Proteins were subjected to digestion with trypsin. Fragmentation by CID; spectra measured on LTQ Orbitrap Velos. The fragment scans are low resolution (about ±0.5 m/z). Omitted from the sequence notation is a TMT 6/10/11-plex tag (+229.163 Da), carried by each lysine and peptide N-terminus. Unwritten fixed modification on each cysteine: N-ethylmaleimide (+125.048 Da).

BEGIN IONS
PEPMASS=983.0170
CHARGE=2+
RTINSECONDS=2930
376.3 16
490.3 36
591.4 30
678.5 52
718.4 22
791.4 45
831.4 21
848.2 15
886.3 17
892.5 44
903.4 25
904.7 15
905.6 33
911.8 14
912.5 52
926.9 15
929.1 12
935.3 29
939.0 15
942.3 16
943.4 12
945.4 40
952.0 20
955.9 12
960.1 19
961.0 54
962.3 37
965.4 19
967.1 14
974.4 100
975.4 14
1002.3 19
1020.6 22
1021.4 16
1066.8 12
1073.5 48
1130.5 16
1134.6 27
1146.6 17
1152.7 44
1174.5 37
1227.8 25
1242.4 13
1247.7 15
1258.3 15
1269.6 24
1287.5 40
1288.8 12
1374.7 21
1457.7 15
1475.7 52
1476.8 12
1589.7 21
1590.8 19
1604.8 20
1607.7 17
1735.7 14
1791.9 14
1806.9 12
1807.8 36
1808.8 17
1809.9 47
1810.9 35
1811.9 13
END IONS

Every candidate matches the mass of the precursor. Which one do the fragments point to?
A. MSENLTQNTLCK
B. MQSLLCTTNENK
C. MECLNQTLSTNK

C, peptide MECLNQTLSTNK. Matched ions (b and y): 4 for A, 7 for B and 19 for C.

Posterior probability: 99%
What each peak is:
376.3: y(1)
490.3: y(2) or b(2)
591.4: y(3)
678.5: y(4)
718.4: b(3)
791.4: y(5)
831.4: b(4)
892.5: y(6)
945.4: b(5)
974.4: precursor-H2O^2
1020.6: y(7)
1021.4: y(7) 13C
1073.5: b(6)
1134.6: y(8)
1146.6: a(7)
1174.5: b(7)
1247.7: y(9)
1269.6: b(8)-H2O
1287.5: b(8)
1374.7: b(9)
1457.7: b(10)-H2O
1475.7: y(10) or b(10)
1589.7: b(11)
1590.8: b(11) 13C
1604.8: y(11)